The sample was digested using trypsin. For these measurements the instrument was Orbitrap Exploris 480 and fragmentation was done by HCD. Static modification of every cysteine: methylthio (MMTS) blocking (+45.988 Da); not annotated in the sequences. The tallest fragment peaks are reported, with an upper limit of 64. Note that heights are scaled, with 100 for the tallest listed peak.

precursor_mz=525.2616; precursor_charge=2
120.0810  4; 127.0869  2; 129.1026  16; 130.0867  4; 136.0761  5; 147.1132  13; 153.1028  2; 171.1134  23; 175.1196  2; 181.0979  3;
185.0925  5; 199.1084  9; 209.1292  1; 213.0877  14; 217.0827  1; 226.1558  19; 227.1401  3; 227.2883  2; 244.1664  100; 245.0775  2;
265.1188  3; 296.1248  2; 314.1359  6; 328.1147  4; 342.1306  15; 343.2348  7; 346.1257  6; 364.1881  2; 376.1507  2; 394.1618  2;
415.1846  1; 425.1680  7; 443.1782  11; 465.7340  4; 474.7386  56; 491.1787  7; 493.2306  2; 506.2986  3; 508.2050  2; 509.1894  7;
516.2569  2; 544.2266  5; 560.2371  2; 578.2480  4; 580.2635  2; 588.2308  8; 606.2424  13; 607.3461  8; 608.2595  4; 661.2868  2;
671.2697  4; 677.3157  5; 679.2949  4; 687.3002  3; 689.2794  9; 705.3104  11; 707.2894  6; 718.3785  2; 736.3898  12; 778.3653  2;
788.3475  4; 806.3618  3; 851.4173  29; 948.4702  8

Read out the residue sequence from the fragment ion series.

The neutral mass is 1048.509 Da for the 2+ precursor at m/z 525.2616.

Here is the y series, read from the C-terminus and starting from water plus a proton (19.018):
y1 147.1132: +128.0954 = K
y2 244.1664: +97.0532 = P
y3 343.2348: +99.0684 = V
y4 506.2986: +163.0638 = Y
y5 607.3461: +101.0475 = T
y6 736.3898: +129.0437 = E
y7 851.4173: +115.0275 = D
y8 948.4702: +97.0529 = P
From the last y ion up to MH+: 101.05 = T

Starting from a proton (1.007), the b series reads from the N-terminus:
b2 199.1084: +198.1011 = a gap, perhaps P + T
b3 314.1359: +115.0275 = D
b4 443.1782: +129.0423 = E
b5 544.2266: +101.0484 = T
b6 707.2894: +163.0628 = Y
b7 806.3618: +99.0724 = V
MH+ less water exceeds the last b ion by 225.14, corresponding to a gap, perhaps K + P

This spectrum was matched to TPDETYVPK, which has a computed mass of 1048.508 Da.

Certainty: 99%
Peak identities: 129.10 y1-H2O, 130.09 y1-NH3, 136.08 immonium Y, 147.11 y1, 171.11 a2, 181.10 b2-H2O, 185.09 PD-CO internal, 199.11 b2, 213.09 PD internal, 217.08 DE-CO internal, 226.16 y2-H2O, 227.14 y2-NH3, 244.17 y2, 245.08 DE internal, 265.12 TY internal, 296.12 b3-H2O, 314.14 b3, 328.11 DET-H2O internal, 342.13 PDE internal, 343.23 y3, 346.13 DET internal, 364.19 TYV internal, 376.15 ETY-H2O internal, 394.16 ETY internal, 415.18 a4, 425.17 b4-H2O, 443.18 b4, 465.73 y8-H2O++, 474.74 y8++, 493.23 ETYV internal, 506.30 y4, 509.19 DETY internal, 516.26 p-H2O++, 544.23 b5, 606.24 PDETY internal, 607.35 y5, 679.29 a6, 689.28 b6-H2O, 705.31 PDETYV internal, 707.29 b6, 718.38 y6-H2O, 736.39 y6, 778.37 a7, 788.35 b7-H2O, 806.36 b7, 851.42 y7, 948.47 y8